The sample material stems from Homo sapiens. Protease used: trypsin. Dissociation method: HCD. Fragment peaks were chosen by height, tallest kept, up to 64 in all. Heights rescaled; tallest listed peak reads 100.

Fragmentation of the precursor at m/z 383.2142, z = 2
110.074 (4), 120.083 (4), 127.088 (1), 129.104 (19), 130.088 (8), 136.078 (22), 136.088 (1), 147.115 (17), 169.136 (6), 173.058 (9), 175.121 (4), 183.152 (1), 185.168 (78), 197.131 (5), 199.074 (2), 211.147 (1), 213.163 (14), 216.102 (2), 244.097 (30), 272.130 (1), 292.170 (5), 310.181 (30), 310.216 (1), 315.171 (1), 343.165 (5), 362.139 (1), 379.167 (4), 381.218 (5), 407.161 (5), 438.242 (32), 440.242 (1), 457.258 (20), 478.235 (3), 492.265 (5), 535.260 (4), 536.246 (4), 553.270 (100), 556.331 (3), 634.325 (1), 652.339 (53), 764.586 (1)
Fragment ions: [(147.12, "y1 +K"), (310.18, "y2 +Y"), (381.22, "y3 +A"), (438.24, "y4 +G"), (553.27, "y5 +N[+0.9840]"), (652.34, "y6 +V"), (213.16, "b2 +IV"), (129.10, "y1-H2O"), (130.09, "y1-NH3"), (292.17, "y2-H2O"), (536.25, "y5-NH3"), (185.17, "a2"), (173.06, "internal-N[+0.9840]G"), (244.10, "internal-N[+0.9840]GA"), (272.13, "internal-VN[+0.9840]G"), (343.17, "internal-VN[+0.9840]GA"), (407.16, "internal-N[+0.9840]GAY"), (136.08, "immonium Y")]
Interpretation: IVN[+0.9840]GAYK
Certainty: secure, 99%
Modifications: deamidation on N3
Cleavages seen: 6 of 6
From protein: Ran-binding protein 10 (RANBP10, Q6VN20)
Taxon: Homo sapiens
Observed mass: 764.414 Da